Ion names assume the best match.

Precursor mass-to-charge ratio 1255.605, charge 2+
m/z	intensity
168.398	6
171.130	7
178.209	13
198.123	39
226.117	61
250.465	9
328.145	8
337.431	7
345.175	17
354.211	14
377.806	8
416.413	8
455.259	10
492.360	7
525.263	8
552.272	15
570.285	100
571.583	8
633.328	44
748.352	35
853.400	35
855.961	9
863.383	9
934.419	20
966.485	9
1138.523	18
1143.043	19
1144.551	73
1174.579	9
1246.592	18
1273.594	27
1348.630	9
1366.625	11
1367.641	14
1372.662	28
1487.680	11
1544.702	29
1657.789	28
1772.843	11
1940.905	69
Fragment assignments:
mz,ion
198.123,a2
226.117,b2
345.175,int(KTD)
354.211,b3
455.259,b4
552.272,b5-H2O
570.285,b5
633.328,y6
748.352,y7
853.400,b8
863.383,y8
934.419,y9
966.485,b9
1138.523,b11
1143.043,y22 2+
1144.551,y11
1246.592,parent-H2O 2+
1273.594,y12
1348.630,b13-H2O
1372.662,y13
1487.680,y14
1544.702,y15
1657.789,y16
1940.905,y19
Possible identities: {"[Carbamidomethyl]-PAKTDPADLGDVEPLADDTASQAR": "fair"}

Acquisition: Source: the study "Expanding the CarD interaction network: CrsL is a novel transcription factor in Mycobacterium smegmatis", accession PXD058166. The specimen is from Mycolicibacterium smegmatis. Conditions of this sample: material: cells; genotype: CarD-FLAG; treatment: anhydrotetracycline induction; dose: 1 ng/mL anhydrotetracycline; time: stationary phase (24 h); medium: Middlebrook 7H9 with 0.2% glycerol and 0.05% Tween 80; extract: anti-FLAG immunoprecipitation eluate. Digested with trypsin. Mass spectrometer Orbitrap Fusion Lumos, fragmentation HCD.